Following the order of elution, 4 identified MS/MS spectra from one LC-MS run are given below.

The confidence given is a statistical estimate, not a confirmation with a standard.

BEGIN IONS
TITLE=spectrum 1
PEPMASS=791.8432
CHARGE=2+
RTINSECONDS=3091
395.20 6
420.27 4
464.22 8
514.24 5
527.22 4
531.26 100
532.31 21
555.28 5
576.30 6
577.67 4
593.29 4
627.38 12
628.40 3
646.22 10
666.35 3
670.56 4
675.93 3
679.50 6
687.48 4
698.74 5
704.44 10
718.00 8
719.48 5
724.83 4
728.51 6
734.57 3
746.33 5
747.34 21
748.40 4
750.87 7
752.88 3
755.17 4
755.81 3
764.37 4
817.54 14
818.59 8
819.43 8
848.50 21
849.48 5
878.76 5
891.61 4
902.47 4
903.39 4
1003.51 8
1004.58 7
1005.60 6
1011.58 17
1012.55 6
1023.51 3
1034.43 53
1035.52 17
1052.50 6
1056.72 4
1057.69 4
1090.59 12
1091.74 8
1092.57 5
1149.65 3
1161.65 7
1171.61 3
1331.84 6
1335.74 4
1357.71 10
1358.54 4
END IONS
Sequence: QPWC(cam)YTTDPC(cam)VR (99%)
Chemical formula: C68H99N19O21S2
Calculated monoisotopic mass: 1581.6704 Da
Share of listed intensity explained: 53%
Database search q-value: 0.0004
Neutral mass: 1581.672 Da
Explained peaks: y4 at 531.26 | y5 at 646.22 | y6 at 747.34 | y7 at 848.50 | y8 at 1011.58 | y9 at 1171.61 | y10 at 1357.71 | b8 at 1052.50 | b9 at 1149.65 | y4-NH3 at 514.24 | b3-NH3 at 395.20 | b4-NH3 at 555.28 | b8-H2O at 1034.43 | y4 M+1 at 532.31 | y6 M+1 at 748.40 | y7 M+1 at 849.48 | y8 M+1 at 1012.55 | y10 M+1 at 1358.54

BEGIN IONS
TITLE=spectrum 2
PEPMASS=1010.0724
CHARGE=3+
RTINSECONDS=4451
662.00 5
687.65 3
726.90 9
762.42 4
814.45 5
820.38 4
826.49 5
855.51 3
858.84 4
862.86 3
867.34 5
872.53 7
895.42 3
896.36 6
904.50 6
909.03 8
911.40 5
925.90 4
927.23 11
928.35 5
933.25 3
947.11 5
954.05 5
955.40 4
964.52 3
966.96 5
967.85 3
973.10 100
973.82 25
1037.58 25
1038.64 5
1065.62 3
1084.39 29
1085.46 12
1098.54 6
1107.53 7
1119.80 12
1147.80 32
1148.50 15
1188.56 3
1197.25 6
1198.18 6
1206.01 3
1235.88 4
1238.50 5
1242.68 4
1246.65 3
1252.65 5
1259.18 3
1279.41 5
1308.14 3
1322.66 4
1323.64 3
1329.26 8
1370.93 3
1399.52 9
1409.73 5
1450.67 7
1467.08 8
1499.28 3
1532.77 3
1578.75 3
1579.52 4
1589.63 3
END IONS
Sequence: C(cam)EC(cam)WVGYEPGGPGEGAC(cam)QDVDEC(cam)ALGR (90%)
Chemical formula: C123H182N36O46S4
Calculated monoisotopic mass: 3027.1892 Da
Share of listed intensity explained: 50%
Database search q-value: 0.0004
Neutral mass: 3027.195 Da
Explained peaks: y7 at 820.38 | y11 at 1322.66 | y13 at 1450.67 | y14 at 1579.52 | y16++ at 867.34 | y19++ at 973.10 | y20++ at 1037.58 | y22++ at 1147.80 | y23++ at 1197.25 | b7 at 955.40 | b8 at 1084.39 | b10 at 1238.50 | b14 at 1578.75 | b25++ at 1399.52 | a7 at 927.23 | b8 M+1 at 1085.46 | y11 M+1 at 1323.64

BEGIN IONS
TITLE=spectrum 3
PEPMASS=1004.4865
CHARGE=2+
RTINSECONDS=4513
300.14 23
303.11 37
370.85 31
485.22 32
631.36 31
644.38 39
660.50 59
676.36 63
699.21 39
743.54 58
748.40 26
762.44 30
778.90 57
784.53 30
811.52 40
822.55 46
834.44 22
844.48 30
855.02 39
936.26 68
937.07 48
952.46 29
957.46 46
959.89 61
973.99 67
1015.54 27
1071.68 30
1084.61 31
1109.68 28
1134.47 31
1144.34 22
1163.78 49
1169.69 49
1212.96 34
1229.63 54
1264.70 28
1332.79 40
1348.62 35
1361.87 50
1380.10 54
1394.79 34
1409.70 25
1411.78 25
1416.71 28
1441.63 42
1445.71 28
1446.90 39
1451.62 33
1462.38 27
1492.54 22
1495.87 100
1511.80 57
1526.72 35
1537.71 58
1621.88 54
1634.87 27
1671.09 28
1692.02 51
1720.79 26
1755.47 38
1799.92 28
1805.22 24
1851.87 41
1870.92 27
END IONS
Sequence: WLGRYYC(cam)FQGNQFLR (90%)
Chemical formula: C94H130N26O22S
Calculated monoisotopic mass: 2006.9574 Da
Share of listed intensity explained: 20%
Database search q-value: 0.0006
Neutral mass: 2006.958 Da
Explained peaks: y9 at 1169.69 | y10 at 1332.79 | y11 at 1495.87 | y11++ at 748.40 | y13++ at 855.02 | b2 at 300.14 | b5 at 676.36 | b11 at 1445.71 | b13 at 1720.79 | y7-H2O at 844.48 | y12-NH3 at 1634.87 | b6-NH3 at 822.55

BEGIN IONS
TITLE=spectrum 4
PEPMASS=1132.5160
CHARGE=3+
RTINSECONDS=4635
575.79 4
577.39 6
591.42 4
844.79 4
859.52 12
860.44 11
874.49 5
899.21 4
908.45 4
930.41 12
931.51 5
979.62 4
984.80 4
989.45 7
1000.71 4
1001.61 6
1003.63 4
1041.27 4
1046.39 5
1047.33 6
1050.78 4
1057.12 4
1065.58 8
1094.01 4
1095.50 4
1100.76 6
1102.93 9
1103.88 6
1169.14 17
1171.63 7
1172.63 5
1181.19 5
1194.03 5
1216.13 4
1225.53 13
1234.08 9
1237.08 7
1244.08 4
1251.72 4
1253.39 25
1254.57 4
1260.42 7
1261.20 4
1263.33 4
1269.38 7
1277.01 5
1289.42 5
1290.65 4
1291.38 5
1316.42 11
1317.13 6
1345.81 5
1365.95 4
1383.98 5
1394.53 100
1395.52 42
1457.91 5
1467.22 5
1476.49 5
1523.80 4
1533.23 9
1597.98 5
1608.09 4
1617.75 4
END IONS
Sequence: TTENYPNAGLIMNYC(cam)RNPDAVAAPYC(cam)YTR (90%)
Chemical formula: C146H219N41O47S3
Calculated monoisotopic mass: 3394.5169 Da
Share of listed intensity explained: 39%
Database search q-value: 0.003
Neutral mass: 3394.526 Da
Explained peaks: y6 at 859.52 | y8 at 1001.61 | y9 at 1100.76 | y10 at 1171.63 | y21++ at 1253.39 | y23++ at 1345.81 | y24++ at 1394.53 | b23++ at 1269.38 | b5-H2O at 591.42 | b8-NH3 at 874.49 | y7 or b9-H2O at 930.41 | y18-H2O++ or y18-NH3++ at 1102.93 | y10 M+1 at 1172.63

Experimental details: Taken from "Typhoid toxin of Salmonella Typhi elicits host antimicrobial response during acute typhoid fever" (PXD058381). The material is from Homo sapiens. Plasma proteomics of human participants challenged with wild-type toxigenic or toxin-negative Salmonella Typhi, compared with uninfected baseline samples. The study asks which host proteins are released in response to typhoid toxin during bacteraemia. Sample conditions: material: blood plasma, immunodepleted of 14 abundant proteins. enzyme=trypsin. Measured on LTQ Orbitrap Elite (CID). Fragment tolerance: 0.5 m/z.